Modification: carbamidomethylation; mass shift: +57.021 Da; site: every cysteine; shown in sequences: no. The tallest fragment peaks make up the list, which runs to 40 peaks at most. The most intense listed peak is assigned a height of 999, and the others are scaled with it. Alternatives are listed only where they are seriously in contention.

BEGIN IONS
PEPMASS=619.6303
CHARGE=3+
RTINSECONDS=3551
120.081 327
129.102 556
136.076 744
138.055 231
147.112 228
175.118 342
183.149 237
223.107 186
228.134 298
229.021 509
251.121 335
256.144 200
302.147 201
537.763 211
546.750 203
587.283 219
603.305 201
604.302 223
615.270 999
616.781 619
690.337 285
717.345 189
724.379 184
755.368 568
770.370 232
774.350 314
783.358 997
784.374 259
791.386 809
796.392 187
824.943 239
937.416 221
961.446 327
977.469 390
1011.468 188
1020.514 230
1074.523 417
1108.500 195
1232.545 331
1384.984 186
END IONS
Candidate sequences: {"RDDVEPAPWTSEGIER": "good"}
Formula: C79H121N23O29; Precursor mass error: -0.5 ppm; Matched intensity: 42%; Bond coverage: 7 of 15; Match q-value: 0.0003; Protein match: E3 ubiquitin-protein ligase UHRF2 (UHRF2, Q96PU4); Taxon: Homo sapiens; Order taken from the database: R1-E5, P6-A7, E12-E15
Fragment assignments:
m/z 615.270: b5
m/z 783.358: b7
m/z 791.386: y7
m/z 755.368: a7
m/z 1074.523: y9
m/z 977.469: y8
m/z 175.118: y1
m/z 774.350: y7-NH3
m/z 690.337: y6
m/z 784.374: y14-H2O++
m/z 537.763: y9++
m/z 603.305: y5

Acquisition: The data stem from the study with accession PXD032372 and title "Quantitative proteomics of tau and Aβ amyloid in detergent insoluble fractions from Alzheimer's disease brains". Source species: Homo sapiens. The sample: material: frontal cortex; clinical group: Alzheimer's disease. Protease used: trypsin. Tandem mass spectra were obtained on Orbitrap Eclipse by means of HCD fragmentation.